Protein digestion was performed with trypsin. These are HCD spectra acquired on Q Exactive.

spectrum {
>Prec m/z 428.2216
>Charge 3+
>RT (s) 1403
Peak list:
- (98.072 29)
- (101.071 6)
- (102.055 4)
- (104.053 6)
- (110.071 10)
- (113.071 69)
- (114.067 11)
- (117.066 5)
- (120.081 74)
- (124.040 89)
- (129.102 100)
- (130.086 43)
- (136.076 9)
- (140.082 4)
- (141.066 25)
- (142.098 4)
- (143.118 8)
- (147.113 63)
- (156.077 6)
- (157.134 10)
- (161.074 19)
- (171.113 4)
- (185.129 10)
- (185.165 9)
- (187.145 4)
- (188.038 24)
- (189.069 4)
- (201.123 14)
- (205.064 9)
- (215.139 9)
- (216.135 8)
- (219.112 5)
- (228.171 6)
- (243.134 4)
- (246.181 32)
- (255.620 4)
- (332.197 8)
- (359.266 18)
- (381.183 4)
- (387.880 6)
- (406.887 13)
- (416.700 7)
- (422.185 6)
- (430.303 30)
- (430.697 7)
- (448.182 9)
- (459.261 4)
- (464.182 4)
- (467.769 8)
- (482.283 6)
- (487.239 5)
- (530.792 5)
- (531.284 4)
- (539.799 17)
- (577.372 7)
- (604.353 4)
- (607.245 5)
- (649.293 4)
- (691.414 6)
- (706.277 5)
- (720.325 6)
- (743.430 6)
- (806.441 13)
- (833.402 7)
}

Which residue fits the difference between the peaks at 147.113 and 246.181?
The residue mass of valine (V) is 99.068, which matches the gap of 99.068.

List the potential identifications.
1) GM[Oxidation]GSKDNFALVK, probability 0.99

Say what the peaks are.
y1: 147.113
y2: 246.181
y3: 359.266
y4: 430.303
y5: 577.372
y6: 691.414
y7: 806.441
y8^2: 467.769
y10^2: 539.799
b2: 205.064
b7: 706.277
y1-H2O: 129.102
y1-NH3: 130.086
y2-H2O: 228.171
y8-NH3^2: 459.261
y10-H2O^2: 530.792
y10-NH3^2: 531.284
b2-CH4SO: 141.066
prec-CH4SO^3: 406.887
int. FAL: 332.197
int. DNFA: 448.182
immonium M: 104.053
immonium F: 120.081

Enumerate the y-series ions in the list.
y1, y2, y3, y4, y5, y6, y7, y8 and y10.